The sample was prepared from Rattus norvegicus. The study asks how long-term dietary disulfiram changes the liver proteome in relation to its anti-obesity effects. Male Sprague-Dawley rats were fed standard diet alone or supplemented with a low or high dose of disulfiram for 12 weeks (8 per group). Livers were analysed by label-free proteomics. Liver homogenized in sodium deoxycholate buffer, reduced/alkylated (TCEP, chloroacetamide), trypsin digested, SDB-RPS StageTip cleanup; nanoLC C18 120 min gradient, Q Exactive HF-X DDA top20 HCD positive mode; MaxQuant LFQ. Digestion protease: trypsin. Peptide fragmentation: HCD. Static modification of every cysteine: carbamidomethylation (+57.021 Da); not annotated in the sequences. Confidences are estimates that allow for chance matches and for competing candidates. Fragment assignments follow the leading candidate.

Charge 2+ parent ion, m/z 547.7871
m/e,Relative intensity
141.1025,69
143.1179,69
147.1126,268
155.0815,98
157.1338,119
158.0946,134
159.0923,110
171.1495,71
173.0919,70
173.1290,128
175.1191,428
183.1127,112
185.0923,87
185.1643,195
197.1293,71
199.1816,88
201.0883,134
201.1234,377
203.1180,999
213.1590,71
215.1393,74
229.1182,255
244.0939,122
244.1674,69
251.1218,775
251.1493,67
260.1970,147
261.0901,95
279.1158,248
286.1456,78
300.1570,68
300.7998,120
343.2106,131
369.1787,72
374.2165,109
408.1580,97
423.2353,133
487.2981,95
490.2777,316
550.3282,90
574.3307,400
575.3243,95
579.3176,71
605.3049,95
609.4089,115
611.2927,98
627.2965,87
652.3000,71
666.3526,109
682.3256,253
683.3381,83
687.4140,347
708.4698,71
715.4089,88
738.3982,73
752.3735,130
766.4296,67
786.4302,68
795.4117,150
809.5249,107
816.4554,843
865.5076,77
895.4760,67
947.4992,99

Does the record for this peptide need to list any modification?
None to report.

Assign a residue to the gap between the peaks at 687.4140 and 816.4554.
The spacing comes out at 129.0414. That corresponds to glutamate (E), residue mass 129.0426.

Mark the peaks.
158.09 -> y1-NH3; 175.12 -> y1; 251.12 -> a2; 279.12 -> b2; 374.22 -> y3; 408.16 -> b3; 487.30 -> y4; 574.33 -> y5; 687.41 -> y6; 816.46 -> y7; 947.50 -> y8

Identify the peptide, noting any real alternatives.
FMELSLAQR, 0.99